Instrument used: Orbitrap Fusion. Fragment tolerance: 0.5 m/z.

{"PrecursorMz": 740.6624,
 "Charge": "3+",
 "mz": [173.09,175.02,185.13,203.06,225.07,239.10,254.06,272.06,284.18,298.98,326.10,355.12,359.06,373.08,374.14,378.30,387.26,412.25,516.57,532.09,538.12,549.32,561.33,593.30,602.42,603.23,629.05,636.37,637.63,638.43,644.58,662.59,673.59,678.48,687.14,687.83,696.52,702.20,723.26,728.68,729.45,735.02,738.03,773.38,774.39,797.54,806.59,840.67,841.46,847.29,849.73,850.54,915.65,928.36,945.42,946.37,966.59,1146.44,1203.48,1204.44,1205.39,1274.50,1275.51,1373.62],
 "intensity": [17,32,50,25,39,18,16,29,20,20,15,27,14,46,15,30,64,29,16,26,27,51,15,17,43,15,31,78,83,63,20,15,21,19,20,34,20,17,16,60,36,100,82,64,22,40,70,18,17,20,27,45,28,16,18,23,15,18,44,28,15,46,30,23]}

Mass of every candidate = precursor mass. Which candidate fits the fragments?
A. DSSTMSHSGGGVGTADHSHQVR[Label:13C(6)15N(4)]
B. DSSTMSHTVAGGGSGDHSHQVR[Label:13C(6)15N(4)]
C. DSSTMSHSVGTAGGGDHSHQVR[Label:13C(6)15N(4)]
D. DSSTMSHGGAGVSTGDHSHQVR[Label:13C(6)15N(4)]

Answer: B, DSSTMSHTVAGGGSGDHSHQVR[Label:13C(6)15N(4)]. Matched b and y ions by option: 14 for A, 26 for B, 17 for C and 16 for D.

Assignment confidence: very high, 99%
Assigned peaks:
175.02 → a2
185.13 → y1
203.06 → b2
272.06 → b3-H2O
284.18 → y2
373.08 → b4-H2O
374.14 → b4-H2O isotope
387.26 → y6^2+
412.25 → y3
538.12 → y16^3+ or b11^2+
549.32 → y4
593.30 → y12-H2O^2+
602.42 → y12^2+
636.37 → y5
637.63 → y13^2+
644.58 → y19^3+
678.48 → y14-H2O^2+
687.14 → y14^2+
735.02 → precursor-H2O^3+
738.03 → y15^2+
773.38 → y6
774.39 → y6 isotope
806.59 → y16^2+
847.29 → b8
849.73 → y17^2+
915.65 → y18^2+
928.36 → b9-H2O or y8-NH3
945.42 → y8
946.37 → b9
1146.44 → y11
1203.48 → y12
1204.44 → y12 isotope
1274.50 → y13
1373.62 → y14